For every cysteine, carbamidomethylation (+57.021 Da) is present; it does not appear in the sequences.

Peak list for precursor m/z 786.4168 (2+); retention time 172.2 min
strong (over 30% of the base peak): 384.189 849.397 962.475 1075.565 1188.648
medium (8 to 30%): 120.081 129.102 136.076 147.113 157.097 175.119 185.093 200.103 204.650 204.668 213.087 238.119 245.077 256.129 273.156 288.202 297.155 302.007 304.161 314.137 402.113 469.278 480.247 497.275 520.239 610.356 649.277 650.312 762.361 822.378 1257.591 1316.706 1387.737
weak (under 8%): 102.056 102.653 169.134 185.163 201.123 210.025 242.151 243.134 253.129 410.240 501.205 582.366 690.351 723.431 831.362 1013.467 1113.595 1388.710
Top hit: SPAQILISLESEER, confident, 99%
Monoisotopic mass: 1570.8203 Da
Precursor mass error: -0.8 ppm
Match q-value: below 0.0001
Organism: Homo sapiens
Measured neutral mass: 1570.819 Da
Order taken from the database: S1-P2, S11-E12
Peaks accounted for:
- y1, 175.12
- y2, 304.16
- y4, 520.24
- y5, 649.28
- y6, 762.36
- y7, 849.40
- y8, 962.48
- y9, 1075.57
- y10, 1188.65
- y11, 1316.71
- y12, 1387.74
- b2, 185.09
- b3, 256.13
- b4, 384.19
- b5, 497.28
- b6, 610.36
- b7, 723.43
- b3-H2O, 238.12
- b5-NH3, 480.25
- a2, 157.10
- a5, 469.28
- a6, 582.37
- AQ internal, 200.10
- IS internal, 201.12
- QI internal, 242.15
- LE internal, 243.13
- PAQ internal, 297.16
- PAQI internal, 410.24
- imm. E, 102.06

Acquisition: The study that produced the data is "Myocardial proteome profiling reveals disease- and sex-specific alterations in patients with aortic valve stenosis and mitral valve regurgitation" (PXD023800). The sample is from Homo sapiens. The protease here was trypsin. Fragmentation | HCD.